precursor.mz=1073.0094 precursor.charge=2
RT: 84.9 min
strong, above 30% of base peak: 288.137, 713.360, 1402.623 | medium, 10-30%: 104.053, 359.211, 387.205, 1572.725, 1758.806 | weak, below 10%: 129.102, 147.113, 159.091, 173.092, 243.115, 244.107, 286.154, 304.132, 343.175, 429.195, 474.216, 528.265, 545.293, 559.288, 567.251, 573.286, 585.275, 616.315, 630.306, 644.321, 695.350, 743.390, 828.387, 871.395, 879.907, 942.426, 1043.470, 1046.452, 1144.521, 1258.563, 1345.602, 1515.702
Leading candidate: VGMVWGLGSNTTNDPGPWEK (very strong)
Modified residues: none; Elemental formula: C95H141N25O30S; Precursor error: +2.1 ppm; Cleavages seen: 14 of 19; Protein: indole-3-pyruvate monooxygenase (Mp_6g01420, A0AAF6BME2); Protein's organism: Marchantia polymorpha; Stretches of unproven order: V1-M3, P15-G16, P17-E19
Labelled peaks: 104.05 = imm M, 129.10 = a2, 147.11 = y1, 159.09 = imm W, 244.11 = internal WG, 286.15 = internal VW, 288.14 = b3, 343.18 = internal VWG, 359.21 = a4, 387.21 = b4, 474.22 = internal GMVW, 545.29 = a5, 559.29 = y4, 567.25 = internal PGPWE, 573.29 = b5, 630.31 = b6, 695.35 = y6-H2O, 713.36 = y6, 743.39 = b7, 828.39 = y7, 871.40 = y16-NH3 2+, 879.91 = y16 2+, 942.43 = y8, 1043.47 = y9, 1144.52 = y10, 1258.56 = y11, 1345.60 = y12, 1402.62 = y13, 1515.70 = y14, 1572.73 = y15, 1758.81 = y16

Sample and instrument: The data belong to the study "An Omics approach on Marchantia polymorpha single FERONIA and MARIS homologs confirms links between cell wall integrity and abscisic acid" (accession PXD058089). Species sampled: Marchantia polymorpha. Conditions of this sample: run type: fraction series; material: thallus with rhizoids; pooled conditions: Tak-1, Tak-2, Mpfer-1, Mpmri-1; extract: strong cation exchange fractionation; fraction: SCX fraction 7. The proteins underwent trypsin digestion. Mass spectrometer Q Exactive Plus, fragmentation HCD.